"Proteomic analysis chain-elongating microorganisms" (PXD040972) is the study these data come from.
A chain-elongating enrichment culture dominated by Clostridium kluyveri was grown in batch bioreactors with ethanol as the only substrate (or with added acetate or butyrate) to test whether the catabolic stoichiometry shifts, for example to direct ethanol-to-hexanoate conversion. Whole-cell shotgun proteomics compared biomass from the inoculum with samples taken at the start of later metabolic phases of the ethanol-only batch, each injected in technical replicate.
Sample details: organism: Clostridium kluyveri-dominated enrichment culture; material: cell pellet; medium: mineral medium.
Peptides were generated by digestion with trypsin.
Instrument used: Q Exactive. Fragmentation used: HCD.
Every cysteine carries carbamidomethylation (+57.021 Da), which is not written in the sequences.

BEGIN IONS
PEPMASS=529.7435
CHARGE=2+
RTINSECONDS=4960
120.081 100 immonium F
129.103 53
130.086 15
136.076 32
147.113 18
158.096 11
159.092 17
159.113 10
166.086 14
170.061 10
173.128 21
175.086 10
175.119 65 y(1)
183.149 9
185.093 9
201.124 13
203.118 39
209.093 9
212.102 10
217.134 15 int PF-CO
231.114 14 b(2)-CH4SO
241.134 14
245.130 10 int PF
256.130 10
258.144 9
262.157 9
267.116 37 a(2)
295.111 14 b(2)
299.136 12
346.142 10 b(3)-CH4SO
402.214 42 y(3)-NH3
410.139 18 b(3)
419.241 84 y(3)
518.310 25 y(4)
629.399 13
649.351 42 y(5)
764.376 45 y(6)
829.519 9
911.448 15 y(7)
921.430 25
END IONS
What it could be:
  M[Oxidation]FDMVPFR | near certain
Formula: C48H71N11O12S2 | Precursor mass error: -0.1 ppm | Explained intensity: 57% | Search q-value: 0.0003 | Order not shown by the fragments: P6-F7